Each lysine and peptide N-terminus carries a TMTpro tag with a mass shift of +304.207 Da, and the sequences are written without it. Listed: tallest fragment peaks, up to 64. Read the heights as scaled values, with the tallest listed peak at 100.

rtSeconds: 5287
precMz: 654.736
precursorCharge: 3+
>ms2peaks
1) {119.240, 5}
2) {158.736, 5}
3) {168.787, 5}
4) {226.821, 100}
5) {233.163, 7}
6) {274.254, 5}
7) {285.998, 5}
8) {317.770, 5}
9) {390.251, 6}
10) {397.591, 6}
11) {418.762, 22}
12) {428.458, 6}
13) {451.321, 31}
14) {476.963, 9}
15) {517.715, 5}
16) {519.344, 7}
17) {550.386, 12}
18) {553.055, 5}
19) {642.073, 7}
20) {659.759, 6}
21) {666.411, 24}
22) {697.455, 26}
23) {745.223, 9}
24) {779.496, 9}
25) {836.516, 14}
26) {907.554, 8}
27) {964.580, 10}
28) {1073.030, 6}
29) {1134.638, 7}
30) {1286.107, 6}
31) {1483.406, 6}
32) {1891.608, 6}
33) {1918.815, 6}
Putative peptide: ITFIGAGSTIFVK
How sure: 0.99
Intensity explained: 37% | Cleavages seen: 9 of 12 | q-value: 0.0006 | Order not fixed by the main ion series: I1-T2, S8-I10
Annotation: 451.321 [y1], 519.344 [b2], 550.386 [y2], 666.411 [b3], 697.455 [y3], 779.496 [b4], 836.516 [b5], 907.554 [b6], 964.580 [b7], 1134.638 [b9-H2O]

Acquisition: The protease used was trypsin. Run on Orbitrap Fusion Lumos.